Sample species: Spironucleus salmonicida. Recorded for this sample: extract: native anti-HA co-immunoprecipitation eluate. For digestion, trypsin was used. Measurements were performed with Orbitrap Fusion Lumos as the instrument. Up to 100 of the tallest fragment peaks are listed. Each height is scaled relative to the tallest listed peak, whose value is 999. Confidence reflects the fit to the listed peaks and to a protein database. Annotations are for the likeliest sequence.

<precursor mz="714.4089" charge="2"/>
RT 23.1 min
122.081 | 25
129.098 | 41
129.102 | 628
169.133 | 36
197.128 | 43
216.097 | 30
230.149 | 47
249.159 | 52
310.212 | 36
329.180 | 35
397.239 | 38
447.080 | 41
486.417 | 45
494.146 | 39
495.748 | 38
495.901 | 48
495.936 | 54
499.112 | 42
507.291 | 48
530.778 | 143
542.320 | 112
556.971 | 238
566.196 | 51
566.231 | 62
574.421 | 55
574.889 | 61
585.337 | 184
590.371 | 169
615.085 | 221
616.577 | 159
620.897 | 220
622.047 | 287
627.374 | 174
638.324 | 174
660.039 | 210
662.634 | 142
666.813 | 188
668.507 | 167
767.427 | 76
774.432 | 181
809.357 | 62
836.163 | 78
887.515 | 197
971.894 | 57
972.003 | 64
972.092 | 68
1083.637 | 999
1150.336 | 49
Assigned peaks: 129.102 = y1-H2O | 310.212 = internal-PVI | 329.180 = internal-ISQ | 542.320 = y10^2 | 774.432 = y7 | 887.515 = y8 | 1083.637 = y10
First choice: DTKPVISQIEVAK (90%)
Elemental formula: C63H110N16O21 | Precursor mass error: +0.1 ppm | Bond coverage: 3 of 12 | Observed mass: 1426.803 Da